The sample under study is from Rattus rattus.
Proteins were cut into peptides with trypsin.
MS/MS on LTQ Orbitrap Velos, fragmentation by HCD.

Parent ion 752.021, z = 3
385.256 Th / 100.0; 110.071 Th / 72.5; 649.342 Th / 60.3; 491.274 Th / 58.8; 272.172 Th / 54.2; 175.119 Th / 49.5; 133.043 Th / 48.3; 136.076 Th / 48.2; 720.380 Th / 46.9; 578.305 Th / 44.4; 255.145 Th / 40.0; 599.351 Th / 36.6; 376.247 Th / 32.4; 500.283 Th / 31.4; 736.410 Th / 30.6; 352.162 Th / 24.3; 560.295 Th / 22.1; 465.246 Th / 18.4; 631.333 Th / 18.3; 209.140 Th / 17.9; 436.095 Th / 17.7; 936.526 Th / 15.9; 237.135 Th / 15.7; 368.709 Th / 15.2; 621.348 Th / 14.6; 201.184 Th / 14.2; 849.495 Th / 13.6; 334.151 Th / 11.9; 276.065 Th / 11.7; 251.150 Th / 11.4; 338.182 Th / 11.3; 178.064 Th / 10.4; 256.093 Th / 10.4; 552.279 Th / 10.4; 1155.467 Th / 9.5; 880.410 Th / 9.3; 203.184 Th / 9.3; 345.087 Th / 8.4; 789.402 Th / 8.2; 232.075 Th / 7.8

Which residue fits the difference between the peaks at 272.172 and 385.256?
The match is leucine or isoleucine (L/I): gap 113.084, residue mass 113.084.

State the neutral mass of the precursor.
2253.041 Da; that is (m/z − 1.00728) times 3.

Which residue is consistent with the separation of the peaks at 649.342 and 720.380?
The gap equals 71.038 and corresponds to alanine (A), which has a residue mass of 71.037.

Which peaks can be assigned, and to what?
y1 +R: 175.12
y2 +P: 272.17
y3 +I: 385.26
y4 +D: 500.28
y5 +V: 599.35
y6 +H: 736.41
y6++: 368.71
y7 +L: 849.50
y8 +S: 936.53
b1 +(itraq8)-A: 376.25
b2 +D: 491.27
b3 +S: 578.31
b4 +A: 649.34
b5 +A: 720.38
b6 +C(cam): 880.41
b8 +C(cam)D: 1155.47
y2-NH3: 255.15
b3-H2O: 560.30
b4-H2O: 631.33
a4: 621.35
internal HV-CO: 209.14
internal AC(cam): 232.08
internal HV: 237.14
internal LH: 251.15
internal C(cam)D: 276.07
internal SLH: 338.18
internal HVD: 352.16
internal C(cam)C(cam)D: 436.10
internal LHVD: 465.25
imm(H): 110.07
imm(C(cam)): 133.04
imm(Y): 136.08

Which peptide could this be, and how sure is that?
{"(itraq8)-ADSAAC(cam)C(cam)DYSLHVDIPR": 0.99}

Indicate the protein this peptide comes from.
Dihydropyrimidinase-related protein 4 (Dpysl4, Q62951, Rattus norvegicus), residues 119 to 135.

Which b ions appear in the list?
b1, b2, b3, b4, b5, b6 and b8.